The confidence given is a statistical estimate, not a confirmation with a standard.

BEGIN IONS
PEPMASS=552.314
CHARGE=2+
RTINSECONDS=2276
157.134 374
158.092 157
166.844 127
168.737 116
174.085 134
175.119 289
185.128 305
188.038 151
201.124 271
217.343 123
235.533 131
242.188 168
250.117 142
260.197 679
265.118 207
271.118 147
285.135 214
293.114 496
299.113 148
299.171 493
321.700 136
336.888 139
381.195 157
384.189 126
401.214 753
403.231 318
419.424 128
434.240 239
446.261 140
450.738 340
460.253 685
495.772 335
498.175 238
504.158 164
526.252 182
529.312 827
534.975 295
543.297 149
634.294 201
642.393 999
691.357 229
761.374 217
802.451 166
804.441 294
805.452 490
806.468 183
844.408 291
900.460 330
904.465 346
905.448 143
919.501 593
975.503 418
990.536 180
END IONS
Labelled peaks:
175.12 y1
401.21 y3
529.31 y4
642.39 y5
321.70 y5²⁺
805.45 y6
403.23 y6²⁺
919.50 y7
460.25 y7²⁺
990.54 y8
495.77 y8²⁺
185.13 b2
299.17 b3
158.09 y1-NH3
384.19 y3-NH3
157.13 a2
242.19 internal IK
Proposed sequence: LANYIKPER [secure]
PTMs: none | Elemental formula: C50H82N14O14 | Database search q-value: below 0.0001 | Source protein: Ribonucleoside-diphosphate reductase subunit alpha (nrdA, O66503) | Measured neutral mass: 1102.613 Da | Stretches of unproven order: P7-E8

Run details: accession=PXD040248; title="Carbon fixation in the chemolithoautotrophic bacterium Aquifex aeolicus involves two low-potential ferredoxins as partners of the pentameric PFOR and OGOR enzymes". The sample under study is from Aquifex aeolicus. Conditions of this sample: strain: VF5; material: cells; medium: SME mineral medium with thiosulfate under H2/CO2; time: late exponential phase; extract: total protein extract (5% SDS), S-Trap digestion. Enzyme: trypsin. Instrument = Q Exactive; fragmentation = HCD.